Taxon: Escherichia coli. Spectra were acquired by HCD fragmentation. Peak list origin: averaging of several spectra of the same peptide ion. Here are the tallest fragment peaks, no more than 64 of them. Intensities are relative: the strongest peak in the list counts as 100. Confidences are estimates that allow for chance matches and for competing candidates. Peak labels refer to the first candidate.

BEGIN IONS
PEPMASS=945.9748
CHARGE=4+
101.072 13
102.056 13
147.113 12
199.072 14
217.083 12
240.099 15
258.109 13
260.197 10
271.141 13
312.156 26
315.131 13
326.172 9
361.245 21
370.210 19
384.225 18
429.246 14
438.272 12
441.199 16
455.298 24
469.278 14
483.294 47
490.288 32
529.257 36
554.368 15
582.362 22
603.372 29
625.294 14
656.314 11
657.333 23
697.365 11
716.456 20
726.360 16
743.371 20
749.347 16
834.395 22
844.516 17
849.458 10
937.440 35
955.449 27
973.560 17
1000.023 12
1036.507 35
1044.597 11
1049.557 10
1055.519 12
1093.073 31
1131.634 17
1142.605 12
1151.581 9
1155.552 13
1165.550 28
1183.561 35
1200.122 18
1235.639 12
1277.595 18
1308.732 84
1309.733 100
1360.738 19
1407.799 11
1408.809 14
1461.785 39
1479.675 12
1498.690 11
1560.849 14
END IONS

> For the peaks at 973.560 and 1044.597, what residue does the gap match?
Here the gap is 71.037, a match for alanine (A) with its residue mass of 71.037.

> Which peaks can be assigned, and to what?
m/z 147.113: y1 +K
m/z 260.197: y2 +I
m/z 361.245: y3 +T
m/z 490.288: y4 +E
m/z 603.372: y5 +I
m/z 716.456: y6 +L
m/z 844.516: y7 +Q
m/z 973.560: y8 +E
m/z 1044.597: y9 +A
m/z 1131.634: y10 +S
m/z 1360.738: y13 +GTA
m/z 1461.785: y14 +T
m/z 1560.849: y15 +V
m/z 849.458: y16²⁺ +H
m/z 1000.023: y19²⁺ +TEA
m/z 1049.557: y20²⁺ +V
m/z 1093.073: y21²⁺ +S
m/z 1142.605: y22²⁺ +V
m/z 1200.122: y23²⁺ +D
m/z 1235.639: y24²⁺ +A
m/z 217.083: b2 +ES
m/z 743.371: b6
m/z 955.449: b8 +PD
m/z 1183.561: b10 +VE
m/z 656.314: b11²⁺ +Q
m/z 749.347: b13²⁺ +AD
m/z 199.072: b2-H2O
m/z 312.156: b3-H2O
m/z 441.199: b4-H2O
m/z 937.440: b8-H2O
m/z 1036.507: b9-H2O
m/z 1165.550: b10-H2O
m/z 1479.675: b13-H2O
m/z 102.056: a1
m/z 1155.552: a10
m/z 240.099: EQ-H2O internal
m/z 258.109: EQ internal
m/z 315.131: QAD internal
m/z 101.072: imm Q

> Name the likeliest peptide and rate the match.
#1 ESLEQRPDVEQADVSVTEAHVTGTASAEQLIETIK (confidence 99%)

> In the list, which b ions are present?
b2, b6, b8, b10, b11 and b13.